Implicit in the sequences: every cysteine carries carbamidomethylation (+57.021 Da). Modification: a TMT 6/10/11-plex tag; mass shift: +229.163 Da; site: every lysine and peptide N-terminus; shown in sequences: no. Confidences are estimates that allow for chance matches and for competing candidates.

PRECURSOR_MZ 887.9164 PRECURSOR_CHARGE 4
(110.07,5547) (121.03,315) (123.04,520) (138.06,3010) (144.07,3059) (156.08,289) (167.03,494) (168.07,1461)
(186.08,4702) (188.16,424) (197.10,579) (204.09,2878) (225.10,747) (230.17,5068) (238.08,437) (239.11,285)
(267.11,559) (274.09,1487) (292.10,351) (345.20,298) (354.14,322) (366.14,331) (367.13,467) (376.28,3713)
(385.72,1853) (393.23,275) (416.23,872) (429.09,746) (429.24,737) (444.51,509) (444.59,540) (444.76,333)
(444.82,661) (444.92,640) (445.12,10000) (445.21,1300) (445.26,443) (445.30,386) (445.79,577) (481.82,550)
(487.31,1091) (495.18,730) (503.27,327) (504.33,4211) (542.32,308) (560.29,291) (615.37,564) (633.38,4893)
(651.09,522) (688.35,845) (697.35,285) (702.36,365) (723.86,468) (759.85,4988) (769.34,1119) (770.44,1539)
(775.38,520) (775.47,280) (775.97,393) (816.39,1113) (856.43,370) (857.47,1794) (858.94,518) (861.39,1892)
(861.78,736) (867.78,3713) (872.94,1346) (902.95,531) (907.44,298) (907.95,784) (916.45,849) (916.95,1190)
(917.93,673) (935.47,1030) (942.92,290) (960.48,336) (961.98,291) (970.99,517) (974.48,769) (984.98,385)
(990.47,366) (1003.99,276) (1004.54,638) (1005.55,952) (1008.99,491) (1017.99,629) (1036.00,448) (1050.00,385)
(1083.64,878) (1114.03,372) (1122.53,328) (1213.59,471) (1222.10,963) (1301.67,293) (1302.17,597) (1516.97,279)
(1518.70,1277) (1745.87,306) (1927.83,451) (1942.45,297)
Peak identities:
m/z 376.28: y1 +K
m/z 504.33: y2 +Q
m/z 633.38: y3 +E
m/z 770.44: y4 +H
m/z 385.72: y4^2+
m/z 857.47: y5 +S
m/z 429.24: y5^2+
m/z 1083.64: y7 +LL
m/z 542.32: y7^2+
m/z 416.23: b2 +GE
m/z 503.27: b3 +S
m/z 560.29: b4 +G
m/z 688.35: b5 +Q
m/z 775.38: b6 +S
m/z 990.47: b8 +TN
m/z 1518.70: b12
m/z 759.85: b12^2+
m/z 816.39: b13^2+ +L
m/z 872.94: b14^2+ +L
m/z 916.45: b15^2+ +S
m/z 984.98: b16^2+ +H
m/z 487.31: y2-17
m/z 615.37: y3-18
m/z 907.44: b15-18^2+
m/z 138.06: ox HexNAc fragment
m/z 144.07: ox HexNAc fragment
m/z 168.07: ox HexNAc-2H2O
m/z 186.08: ox HexNAc-H2O
m/z 204.09: ox HexNAc
m/z 274.09: ox NeuAc-H2O
m/z 292.10: ox NeuAc
m/z 366.14: ox HexHexNAc
m/z 651.09: Y0^4+
m/z 867.78: Y0^3+
m/z 935.47: Y1^3+
m/z 197.10: internal-SH-28
m/z 225.10: internal-SH
m/z 239.11: internal-HE-28
m/z 267.11: internal-HE
m/z 354.14: internal-SHE
m/z 110.07: H immonium
m/z 230.17: tag ion
m/z 916.95: b15^2+ isotope
Peptide call: GESGQSTNREQDLLSHEQK plus O-linked sugar of composition HexNAc1Hex1NeuAc2 (+947.323 Da), site not determined
Est. probability: 90%
Could also be: nothing close

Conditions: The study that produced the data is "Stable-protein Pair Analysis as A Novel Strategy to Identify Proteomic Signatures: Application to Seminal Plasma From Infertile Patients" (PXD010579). The sample material stems from Homo sapiens. Sample conditions: material: seminal plasma. The sample was digested using trypsin. Tandem mass spectra were obtained on LTQ Orbitrap Velos by means of HCD fragmentation.